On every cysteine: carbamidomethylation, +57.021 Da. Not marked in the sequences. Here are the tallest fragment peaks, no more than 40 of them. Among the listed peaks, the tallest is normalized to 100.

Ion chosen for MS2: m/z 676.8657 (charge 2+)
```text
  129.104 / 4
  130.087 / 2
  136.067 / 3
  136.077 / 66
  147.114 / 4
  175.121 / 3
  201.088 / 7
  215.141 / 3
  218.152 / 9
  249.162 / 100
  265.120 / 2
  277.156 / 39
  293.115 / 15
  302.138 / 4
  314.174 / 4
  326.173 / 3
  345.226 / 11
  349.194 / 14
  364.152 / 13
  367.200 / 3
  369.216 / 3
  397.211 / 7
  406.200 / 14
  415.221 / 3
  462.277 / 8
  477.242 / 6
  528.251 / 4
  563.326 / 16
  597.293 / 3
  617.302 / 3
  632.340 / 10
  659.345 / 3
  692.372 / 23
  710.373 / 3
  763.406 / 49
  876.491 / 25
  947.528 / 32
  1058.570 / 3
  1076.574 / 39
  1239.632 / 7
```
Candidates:
1. LYEALAETLMAK (prob. 99%)
PTMs: none; Chemical formula: C61H101N13O19S; Calculated monoisotopic mass: 1351.7057 Da; Share of listed intensity explained: 90%; Bonds covered: 11 of 11; Protein: Protein-lysine N-methyltransferase EEF2KMT (EEF2KMT, Q96G04); Protein's organism: Homo sapiens; Measured neutral mass: 1351.717 Da; Residues the ladder does not order: none
Fragment ions:
* 147.114 = y1
* 218.152 = y2
* 349.194 = y3
* 462.277 = y4
* 563.326 = y5
* 692.372 = y6
* 763.406 = y7
* 876.491 = y8
* 947.528 = y9
* 1076.574 = y10
* 1239.632 = y11
* 277.156 = b2
* 406.200 = b3
* 477.242 = b4
* 129.104 = y1-H2O
* 130.087 = y1-NH3
* 1058.570 = y10-H2O
* 249.162 = a2
* 201.088 = int. EA
* 215.141 = int. TL
* 265.120 = int. YE-CO
* 293.115 = int. YE
* 302.138 = int. AET
* 314.174 = int. EAL
* 364.152 = int. YEA
* 415.221 = int. LAET
* 136.077 = Imm-Y

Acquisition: Source species: Homo sapiens. Fragmentation used: HCD.